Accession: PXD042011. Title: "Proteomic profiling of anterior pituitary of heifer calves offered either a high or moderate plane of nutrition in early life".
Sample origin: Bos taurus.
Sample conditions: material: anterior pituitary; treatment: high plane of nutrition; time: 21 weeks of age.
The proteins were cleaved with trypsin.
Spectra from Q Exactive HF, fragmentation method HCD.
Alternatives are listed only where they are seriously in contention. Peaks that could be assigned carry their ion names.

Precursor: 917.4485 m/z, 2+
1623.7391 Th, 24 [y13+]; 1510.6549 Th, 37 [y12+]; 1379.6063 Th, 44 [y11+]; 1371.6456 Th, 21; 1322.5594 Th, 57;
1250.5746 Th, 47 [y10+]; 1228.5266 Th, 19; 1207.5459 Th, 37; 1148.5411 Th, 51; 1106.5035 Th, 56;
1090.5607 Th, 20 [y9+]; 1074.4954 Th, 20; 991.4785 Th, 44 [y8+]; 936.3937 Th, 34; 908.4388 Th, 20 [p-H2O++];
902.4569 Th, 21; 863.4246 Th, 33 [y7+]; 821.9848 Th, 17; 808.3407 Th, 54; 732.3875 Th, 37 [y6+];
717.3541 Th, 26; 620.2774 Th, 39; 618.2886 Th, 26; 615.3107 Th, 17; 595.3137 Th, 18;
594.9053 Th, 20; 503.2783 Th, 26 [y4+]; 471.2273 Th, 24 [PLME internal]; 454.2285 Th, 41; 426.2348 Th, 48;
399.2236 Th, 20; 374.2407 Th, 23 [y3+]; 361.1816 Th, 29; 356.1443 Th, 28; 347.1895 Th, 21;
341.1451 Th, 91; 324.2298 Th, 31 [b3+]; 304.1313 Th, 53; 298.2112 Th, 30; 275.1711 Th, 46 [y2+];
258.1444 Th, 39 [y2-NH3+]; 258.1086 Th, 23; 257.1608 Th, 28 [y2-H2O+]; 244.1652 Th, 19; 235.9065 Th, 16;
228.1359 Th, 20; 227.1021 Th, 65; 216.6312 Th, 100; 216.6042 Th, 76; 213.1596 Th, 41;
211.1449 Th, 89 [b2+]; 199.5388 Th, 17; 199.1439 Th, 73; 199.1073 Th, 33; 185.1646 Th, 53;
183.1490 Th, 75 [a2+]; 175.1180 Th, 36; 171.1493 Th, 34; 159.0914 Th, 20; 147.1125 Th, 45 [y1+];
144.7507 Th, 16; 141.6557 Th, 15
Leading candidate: LPLMEC[Carbamidomethyl]VQMTQEVQK
Est. probability: 99%
Calculated mass: 1832.8835 Da
Backbone bonds with an ion: 12 of 14
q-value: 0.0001
Species: Bos taurus
Observed mass: 1832.882 Da